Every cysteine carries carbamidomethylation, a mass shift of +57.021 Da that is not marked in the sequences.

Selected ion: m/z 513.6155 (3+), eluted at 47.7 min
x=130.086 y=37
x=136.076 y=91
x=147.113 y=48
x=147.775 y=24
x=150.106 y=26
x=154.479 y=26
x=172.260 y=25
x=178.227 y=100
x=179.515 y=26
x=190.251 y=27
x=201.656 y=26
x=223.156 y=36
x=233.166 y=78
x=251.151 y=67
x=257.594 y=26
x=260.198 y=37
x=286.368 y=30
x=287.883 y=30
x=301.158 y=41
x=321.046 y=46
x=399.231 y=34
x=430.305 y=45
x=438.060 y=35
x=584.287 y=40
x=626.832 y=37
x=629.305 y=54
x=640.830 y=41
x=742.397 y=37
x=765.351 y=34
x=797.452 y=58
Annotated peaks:
  147.113 y1 +K
  260.198 y2 +L
  430.305 y4 +GL
  797.452 y7 +TEH
  399.231 y7^2
  251.151 b2 +HL
  629.305 b5 +QSY
  742.397 b6 +L
  130.086 y1-NH3
  223.156 a2
  136.076 Y immonium
Possible peptides: {"HLQSYLTEHGLLK": "high, 99%"}
Modifications: none
Precursor error: -0.4 ppm
Intensity explained: 43%
Bond coverage: 6 of 12
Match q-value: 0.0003
Protein: Exonuclease 1 (PBANKA_1202100, A0A509ALQ1)
Protein positions: 5-17
Measured neutral mass: 1537.825 Da
Residues whose order the peaks leave open: H1-L2, Q3-Y5, T7-H9, G10-L11

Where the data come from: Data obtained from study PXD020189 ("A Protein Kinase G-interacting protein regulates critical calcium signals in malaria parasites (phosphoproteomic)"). Sample from Plasmodium berghei ANKA. Proteins separated by SDS-PAGE, 180-220 kDa band excised, in-gel trypsin digestion, TiO2 then Fe-NTA phosphopeptide enrichment; nanoLC C18 90 min gradient, Orbitrap Fusion Lumos DDA with HCD. Conditions of this sample: strain: ANKA. Protein cleavage by trypsin. The instrument in this experiment was Orbitrap Fusion Lumos.